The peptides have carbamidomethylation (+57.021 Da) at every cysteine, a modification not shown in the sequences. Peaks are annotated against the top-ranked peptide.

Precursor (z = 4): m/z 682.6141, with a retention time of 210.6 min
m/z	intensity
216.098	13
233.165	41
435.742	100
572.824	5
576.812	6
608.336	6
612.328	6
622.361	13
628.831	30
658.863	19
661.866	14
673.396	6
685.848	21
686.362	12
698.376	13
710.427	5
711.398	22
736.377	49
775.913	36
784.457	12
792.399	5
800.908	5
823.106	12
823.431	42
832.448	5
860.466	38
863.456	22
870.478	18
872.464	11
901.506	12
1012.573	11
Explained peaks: {"673.396": "y6", "901.506": "y8 +EV", "572.824": "y11²⁺ +SGV", "608.336": "y12²⁺ +A", "658.863": "y13²⁺ +T", "823.106": "y25³⁺", "792.399": "b16²⁺", "233.165": "a2"}
Likeliest peptide: LFGSIGTHDIADALTASGVEVAKAEVR
Confidence in the match: possible, 60%
Other contenders: n/a
Neutral mass: 2726.427 Da

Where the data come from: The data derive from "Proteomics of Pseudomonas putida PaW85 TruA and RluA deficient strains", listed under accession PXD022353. Sample source (organism): Pseudomonas putida KT2440. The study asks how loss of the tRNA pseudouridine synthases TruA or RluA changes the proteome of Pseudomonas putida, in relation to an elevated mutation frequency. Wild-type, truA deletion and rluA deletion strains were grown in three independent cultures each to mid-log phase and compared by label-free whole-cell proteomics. The digesting enzyme was trypsin. The instrument used was LTQ Orbitrap XL.